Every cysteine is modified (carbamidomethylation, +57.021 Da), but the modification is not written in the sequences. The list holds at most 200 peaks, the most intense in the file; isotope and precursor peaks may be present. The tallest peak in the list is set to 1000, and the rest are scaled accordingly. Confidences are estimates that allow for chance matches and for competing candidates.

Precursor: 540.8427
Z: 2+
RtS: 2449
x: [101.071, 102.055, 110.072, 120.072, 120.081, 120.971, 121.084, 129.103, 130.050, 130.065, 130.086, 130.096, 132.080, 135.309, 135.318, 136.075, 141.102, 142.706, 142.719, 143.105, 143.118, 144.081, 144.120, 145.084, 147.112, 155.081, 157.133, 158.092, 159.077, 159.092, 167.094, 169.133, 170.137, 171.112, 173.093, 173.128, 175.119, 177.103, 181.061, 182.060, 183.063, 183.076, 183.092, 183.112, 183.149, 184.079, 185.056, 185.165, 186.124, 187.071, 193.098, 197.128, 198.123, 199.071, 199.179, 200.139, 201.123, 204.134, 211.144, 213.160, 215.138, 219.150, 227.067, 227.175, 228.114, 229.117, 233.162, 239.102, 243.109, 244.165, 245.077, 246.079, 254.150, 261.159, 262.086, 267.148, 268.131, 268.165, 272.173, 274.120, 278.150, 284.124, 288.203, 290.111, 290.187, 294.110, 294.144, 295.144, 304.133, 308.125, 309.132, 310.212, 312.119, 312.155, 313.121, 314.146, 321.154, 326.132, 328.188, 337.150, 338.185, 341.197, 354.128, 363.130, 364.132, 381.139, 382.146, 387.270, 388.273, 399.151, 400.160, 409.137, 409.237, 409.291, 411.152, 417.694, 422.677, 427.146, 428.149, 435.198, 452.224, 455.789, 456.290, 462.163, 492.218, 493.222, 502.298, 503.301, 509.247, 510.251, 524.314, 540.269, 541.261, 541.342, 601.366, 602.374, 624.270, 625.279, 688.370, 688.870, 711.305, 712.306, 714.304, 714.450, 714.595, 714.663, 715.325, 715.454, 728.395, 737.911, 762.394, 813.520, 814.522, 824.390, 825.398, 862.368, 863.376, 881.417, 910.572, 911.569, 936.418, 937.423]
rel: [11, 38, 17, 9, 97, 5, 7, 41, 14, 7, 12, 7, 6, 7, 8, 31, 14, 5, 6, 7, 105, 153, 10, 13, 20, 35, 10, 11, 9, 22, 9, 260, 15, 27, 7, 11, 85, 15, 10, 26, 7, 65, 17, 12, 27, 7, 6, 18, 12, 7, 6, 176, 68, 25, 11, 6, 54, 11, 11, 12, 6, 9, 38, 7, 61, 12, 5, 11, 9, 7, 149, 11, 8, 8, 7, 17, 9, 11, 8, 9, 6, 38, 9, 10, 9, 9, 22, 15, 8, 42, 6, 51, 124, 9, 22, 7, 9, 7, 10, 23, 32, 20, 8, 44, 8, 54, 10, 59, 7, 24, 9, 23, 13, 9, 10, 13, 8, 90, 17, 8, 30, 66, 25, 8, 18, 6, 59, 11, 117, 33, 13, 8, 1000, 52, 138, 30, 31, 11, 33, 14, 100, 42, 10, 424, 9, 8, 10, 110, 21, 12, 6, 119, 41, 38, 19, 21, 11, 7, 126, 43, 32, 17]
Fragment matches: 175.119 is y1, 288.203 is y2, 387.270 is y3, 502.298 is y4, 601.366 is y5, 714.450 is y6, 813.520 is y7, 910.572 is y8, 455.789 is y8++, 171.112 is b2, 268.165 is b3, 158.092 is y1-NH3, 143.118 is a2, 310.212 is int. PVL, 328.188 is int. LVD, 144.120 is a2 iso1, 388.273 is y3 iso1, 456.290 is y8++ iso1, 503.301 is y4 iso1, 602.374 is y5 iso1, 814.522 is y7 iso1, 911.569 is y8 iso1
Best candidate: AVPVLVDVLR (confidence 99%)
Molecular formula: C50H89N13O13
Monoisotopic mass: 1079.6703 Da
Share of listed intensity explained: 24%
Bond coverage: 8 of 9
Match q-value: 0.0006
Residues whose order the peaks leave open: A1-V2

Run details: The sample is from Equus caballus. Sample conditions: material: embryo (conceptus). Proteolytic enzyme: trypsin. Mass spectrometer Q Exactive HF, fragmentation HCD.